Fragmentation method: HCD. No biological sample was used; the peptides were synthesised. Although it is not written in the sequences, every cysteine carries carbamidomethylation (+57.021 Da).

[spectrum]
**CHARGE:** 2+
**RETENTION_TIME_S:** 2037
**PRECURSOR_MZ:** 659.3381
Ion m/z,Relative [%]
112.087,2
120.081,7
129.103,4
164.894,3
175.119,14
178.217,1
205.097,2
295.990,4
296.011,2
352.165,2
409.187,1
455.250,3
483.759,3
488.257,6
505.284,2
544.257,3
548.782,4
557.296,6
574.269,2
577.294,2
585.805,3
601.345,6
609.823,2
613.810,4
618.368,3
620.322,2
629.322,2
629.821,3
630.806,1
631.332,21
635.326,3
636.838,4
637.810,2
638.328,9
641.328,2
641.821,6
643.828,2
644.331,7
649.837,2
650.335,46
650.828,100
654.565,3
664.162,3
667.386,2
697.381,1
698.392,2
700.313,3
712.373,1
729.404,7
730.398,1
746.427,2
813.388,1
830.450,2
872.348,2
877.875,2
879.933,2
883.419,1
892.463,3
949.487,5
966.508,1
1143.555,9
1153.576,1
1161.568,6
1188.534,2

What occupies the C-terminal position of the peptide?
Arginine (R)

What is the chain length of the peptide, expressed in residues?
It contains 11 residues.

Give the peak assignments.
* 175.119 = y1
* 505.284 = y4
* 618.368 = y5
* 746.427 = y6
* 455.250 = y7(2+)
* 966.508 = y8
* 483.759 = y8(2+)
* 557.296 = y9(2+)
* 585.805 = y10(2+)
* 205.097 = b2
* 352.165 = b3
* 409.187 = b4
* 700.313 = b6
* 813.388 = b7
* 1143.555 = b10
* 488.257 = y4-NH3
* 601.345 = y5-NH3
* 729.404 = y6-NH3
* 892.463 = y7-NH3
* 949.487 = y8-NH3
* 548.782 = y9-NH3(2+)
* 1153.576 = y10-NH3
* 577.294 = y10-NH3(2+)
* 650.335 = prec-H2O(2+)
* 650.828 = prec-NH3(2+)
* 112.087 = imm(R-NH3)
* 120.081 = imm(F)

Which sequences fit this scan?
FGFGYQLSSRR (confident)

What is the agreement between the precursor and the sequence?
Referenced to the computed m/z of 659.3386, the error is -0.7 ppm.

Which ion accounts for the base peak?
You are looking at prec-NH3(2+) at m/z 650.828, which corresponds to the whole peptide after loss of ammonia.